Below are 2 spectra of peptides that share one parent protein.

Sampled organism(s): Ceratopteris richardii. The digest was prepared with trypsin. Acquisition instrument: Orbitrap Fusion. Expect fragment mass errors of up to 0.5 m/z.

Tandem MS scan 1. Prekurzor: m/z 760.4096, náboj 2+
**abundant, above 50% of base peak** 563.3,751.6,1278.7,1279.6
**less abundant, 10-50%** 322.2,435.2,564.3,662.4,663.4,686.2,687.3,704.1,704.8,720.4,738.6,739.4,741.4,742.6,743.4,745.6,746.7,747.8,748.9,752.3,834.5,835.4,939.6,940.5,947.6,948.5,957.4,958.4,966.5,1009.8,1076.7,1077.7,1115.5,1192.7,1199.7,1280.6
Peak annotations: y2 +FR = 322.2 | y3 +L = 435.2 | y4 +Q = 563.3 | y5 +V = 662.4 | y7 +AT = 834.5 | y8 +L = 947.6 | y9 +E = 1076.7 | y11 +SD = 1278.7 | y12²⁺ +Q = 704.1 | b6 = 686.2 | b9 +ATV = 957.4 | b7-H2O = 739.4 | b9-H2O = 939.6 | p-H2O²⁺ = 751.6 | p-NH3²⁺ = 752.3 | y4 M+1 = 564.3 | y8 M+1 = 948.5 | b9 M+1 = 958.4
Peptide: LQSDELATVQLFR
Reliability: 0.99

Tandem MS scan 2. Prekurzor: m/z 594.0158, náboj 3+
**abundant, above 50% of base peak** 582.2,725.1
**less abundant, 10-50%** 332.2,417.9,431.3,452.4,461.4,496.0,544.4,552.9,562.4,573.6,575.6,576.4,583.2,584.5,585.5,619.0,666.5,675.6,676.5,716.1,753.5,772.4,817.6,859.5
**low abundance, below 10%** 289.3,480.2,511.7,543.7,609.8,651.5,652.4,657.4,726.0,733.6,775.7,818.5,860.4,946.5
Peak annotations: y3 +GQK = 332.2 | y4 +V = 431.3 | y5 +L = 544.4 | y6 +L = 657.4 | y7 +D = 772.4 | y8 +S = 859.5 | y9 +S = 946.5 | y11²⁺ +GT = 552.9 | b4 = 480.2 | b5²⁺ +P = 289.3 | b7 +VG = 733.6 | b8²⁺ +T = 417.9 | b9²⁺ +S = 461.4 | b11²⁺ +SD = 562.4 | b12²⁺ +L = 619.0 | b13²⁺ +L = 675.6 | b14²⁺ +V = 725.1 | b15²⁺ +G = 753.5 | b16²⁺ +Q = 817.6 | b10-H2O²⁺ = 496.0 | b12-H2O²⁺ = 609.8 | b13-H2O²⁺ = 666.5 | b14-H2O²⁺ = 716.1 | b9-H2O²⁺ or a4 = 452.4 | y8 M+1 = 860.4
Peptide: IRPIPVGTSSDLLVGQK
Reliability: 0.99

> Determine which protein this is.
PDZ domain-containing protein (KP509_23G008400, A0A8T2RZM7).

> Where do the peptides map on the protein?
LQSDELATVQLFR (173-185), IRPIPVGTSSDLLVGQK (275-291).

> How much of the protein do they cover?
6% coverage, from 30 of 495 residues.